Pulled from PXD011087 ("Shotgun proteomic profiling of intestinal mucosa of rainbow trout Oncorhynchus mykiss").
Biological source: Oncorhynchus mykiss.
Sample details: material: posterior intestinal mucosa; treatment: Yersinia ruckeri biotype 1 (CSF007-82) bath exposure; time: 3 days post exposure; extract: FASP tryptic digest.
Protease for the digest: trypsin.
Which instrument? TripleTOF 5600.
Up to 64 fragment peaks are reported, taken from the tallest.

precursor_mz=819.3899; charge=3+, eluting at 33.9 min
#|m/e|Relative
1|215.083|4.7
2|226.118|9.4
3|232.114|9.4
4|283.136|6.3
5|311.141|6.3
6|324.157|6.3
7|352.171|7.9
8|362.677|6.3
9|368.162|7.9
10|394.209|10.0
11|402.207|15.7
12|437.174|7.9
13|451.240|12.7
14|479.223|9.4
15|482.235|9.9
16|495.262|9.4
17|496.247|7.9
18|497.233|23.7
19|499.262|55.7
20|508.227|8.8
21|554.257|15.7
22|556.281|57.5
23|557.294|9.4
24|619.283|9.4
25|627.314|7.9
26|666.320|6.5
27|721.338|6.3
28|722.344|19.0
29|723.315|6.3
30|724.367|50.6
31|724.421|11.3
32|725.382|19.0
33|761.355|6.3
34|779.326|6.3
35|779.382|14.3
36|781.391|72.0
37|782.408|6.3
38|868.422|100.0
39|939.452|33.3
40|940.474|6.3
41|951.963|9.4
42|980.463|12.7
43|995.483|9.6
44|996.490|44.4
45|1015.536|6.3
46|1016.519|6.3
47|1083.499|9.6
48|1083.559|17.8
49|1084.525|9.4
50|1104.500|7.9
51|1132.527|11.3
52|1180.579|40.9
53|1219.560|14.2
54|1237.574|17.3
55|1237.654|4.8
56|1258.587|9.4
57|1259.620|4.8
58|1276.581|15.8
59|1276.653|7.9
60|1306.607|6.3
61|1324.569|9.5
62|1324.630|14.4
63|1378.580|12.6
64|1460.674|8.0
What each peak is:
y23(2+) 951.963
y24(2+) +G 980.463
b6 497.233
b7 +G 554.257
b9 +PA 722.344
y12-NH3(2+) 482.235
y27-NH3(2+) 1084.525
b4-H2O 311.141
b6-H2O 479.223
b10-H2O 761.355
First choice: GDVGPAGPAGPSGQSGPSGASGPAGPPGGR (prob. 0.60); or anything else (prob. 0.40)
Neutral mass: 2455.148 Da